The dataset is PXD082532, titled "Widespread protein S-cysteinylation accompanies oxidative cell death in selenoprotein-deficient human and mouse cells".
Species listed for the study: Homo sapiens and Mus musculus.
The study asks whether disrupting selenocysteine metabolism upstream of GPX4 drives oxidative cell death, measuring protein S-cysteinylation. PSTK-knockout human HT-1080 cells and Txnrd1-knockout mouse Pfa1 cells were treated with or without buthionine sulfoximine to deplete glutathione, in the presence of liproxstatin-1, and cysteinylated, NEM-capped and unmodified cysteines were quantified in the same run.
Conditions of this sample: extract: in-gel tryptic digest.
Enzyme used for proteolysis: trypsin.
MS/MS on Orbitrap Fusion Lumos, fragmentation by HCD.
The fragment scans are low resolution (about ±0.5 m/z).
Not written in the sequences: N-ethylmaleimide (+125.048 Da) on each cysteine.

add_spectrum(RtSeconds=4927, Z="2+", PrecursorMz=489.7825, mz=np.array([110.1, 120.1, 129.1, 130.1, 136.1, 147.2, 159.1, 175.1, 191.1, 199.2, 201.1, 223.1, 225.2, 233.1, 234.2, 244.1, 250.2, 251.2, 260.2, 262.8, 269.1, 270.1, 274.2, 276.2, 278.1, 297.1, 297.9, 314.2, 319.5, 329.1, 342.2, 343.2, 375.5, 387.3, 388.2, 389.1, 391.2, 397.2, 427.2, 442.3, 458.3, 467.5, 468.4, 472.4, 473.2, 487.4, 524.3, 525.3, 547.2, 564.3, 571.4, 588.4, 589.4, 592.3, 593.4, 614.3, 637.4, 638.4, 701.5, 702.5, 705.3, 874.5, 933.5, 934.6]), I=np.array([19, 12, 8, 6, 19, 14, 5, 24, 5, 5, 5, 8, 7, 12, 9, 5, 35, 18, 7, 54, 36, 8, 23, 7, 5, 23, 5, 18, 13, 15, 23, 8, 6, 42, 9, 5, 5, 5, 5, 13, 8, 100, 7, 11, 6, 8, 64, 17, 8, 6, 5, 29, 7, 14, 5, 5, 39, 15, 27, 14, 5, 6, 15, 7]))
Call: CLLHIVR
Confidence: almost certain
Other possibilities: nothing close
Mods: only the fixed ones
Calculated monoisotopic mass: 977.5481 Da
Explained intensity: 41%
Bond coverage: 5 of 6
Source protein: RRP12-like protein (RRP12, Q5JTH9)
Location: 839-845
Taxon: Homo sapiens
Observed mass: 977.550 Da
Order not shown by the fragments: C1-L2
Assigned peaks:
110.1	imm H
175.1	y1
201.1	a1
262.8	y4(2+)
274.2	y2
314.2	a2
319.5	y5(2+)
342.2	b2
387.3	y3
388.2	y3 isotope
427.2	a3
524.3	y4
525.3	y4 isotope
564.3	a4
592.3	b4
593.4	b4 isotope
637.4	y5
638.4	y5 isotope
705.3	b5